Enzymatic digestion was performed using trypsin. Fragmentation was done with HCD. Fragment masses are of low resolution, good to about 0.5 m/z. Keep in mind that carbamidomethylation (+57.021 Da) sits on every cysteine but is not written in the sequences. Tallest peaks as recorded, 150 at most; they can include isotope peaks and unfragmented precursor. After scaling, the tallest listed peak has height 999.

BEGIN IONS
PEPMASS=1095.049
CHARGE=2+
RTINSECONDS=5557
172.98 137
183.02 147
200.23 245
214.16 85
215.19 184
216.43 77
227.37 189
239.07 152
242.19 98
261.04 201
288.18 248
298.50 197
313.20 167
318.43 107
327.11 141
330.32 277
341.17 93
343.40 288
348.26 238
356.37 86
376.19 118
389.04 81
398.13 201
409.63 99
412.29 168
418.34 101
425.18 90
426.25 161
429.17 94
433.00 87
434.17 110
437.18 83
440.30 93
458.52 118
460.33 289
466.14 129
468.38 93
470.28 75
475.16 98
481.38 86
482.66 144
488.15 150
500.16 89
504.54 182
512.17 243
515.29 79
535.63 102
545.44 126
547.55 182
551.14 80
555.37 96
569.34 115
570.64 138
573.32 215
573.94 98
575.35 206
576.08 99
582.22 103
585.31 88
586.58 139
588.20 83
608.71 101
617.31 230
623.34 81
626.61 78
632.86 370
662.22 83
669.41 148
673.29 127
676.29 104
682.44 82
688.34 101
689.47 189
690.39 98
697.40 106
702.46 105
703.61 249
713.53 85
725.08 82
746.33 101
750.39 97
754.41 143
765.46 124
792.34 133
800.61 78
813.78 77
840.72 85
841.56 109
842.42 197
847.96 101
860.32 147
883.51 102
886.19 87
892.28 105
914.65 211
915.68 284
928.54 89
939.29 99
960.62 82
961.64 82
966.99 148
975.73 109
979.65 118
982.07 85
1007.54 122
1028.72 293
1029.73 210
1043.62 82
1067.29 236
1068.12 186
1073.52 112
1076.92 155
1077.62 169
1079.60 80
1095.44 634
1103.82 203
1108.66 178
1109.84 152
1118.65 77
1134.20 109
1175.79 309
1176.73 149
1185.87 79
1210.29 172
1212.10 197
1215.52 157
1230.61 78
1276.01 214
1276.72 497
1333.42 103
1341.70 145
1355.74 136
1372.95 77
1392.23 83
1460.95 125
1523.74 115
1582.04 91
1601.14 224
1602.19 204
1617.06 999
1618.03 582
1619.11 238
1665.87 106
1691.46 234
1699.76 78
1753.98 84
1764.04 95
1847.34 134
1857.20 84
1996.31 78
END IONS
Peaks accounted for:
  288.18 y2 +LR
  504.54 y4 +DT
  617.31 y5 +L
  914.65 y8 +PAE
  1028.72 y9 +N
  1175.79 y10 +F
  1276.72 y11 +T
  1617.06 y14 +PEN
  1764.04 y15 +M[+15.9949]
  227.37 b2 +LL
  298.50 b3 +A
  426.25 b4 +Q
  573.32 b5 +M[+15.9949]
  800.61 y7-NH3
  555.37 b5-H2O
  1355.74 b12-NH3
  545.44 a5
  1029.73 y9 M+1
  1176.73 y10 M+1
  1618.03 y14 M+1
Shortlist: {"LLAQM[+15.9949]PENTFNPAELDTLR": 0.99}
Modified residues: oxidation on M5
Elemental formula: C95H153N25O32S
Calculated monoisotopic mass: 2188.0834 Da
Share of listed intensity explained: 23%
Backbone bonds with an ion: 11 of 18
Protein match: SLH domain-containing protein (DR_0115, Q9RY36)
Species: Deinococcus radiodurans
Order taken from the database: P6-N8, P12-E14, D16-T17, L18-R19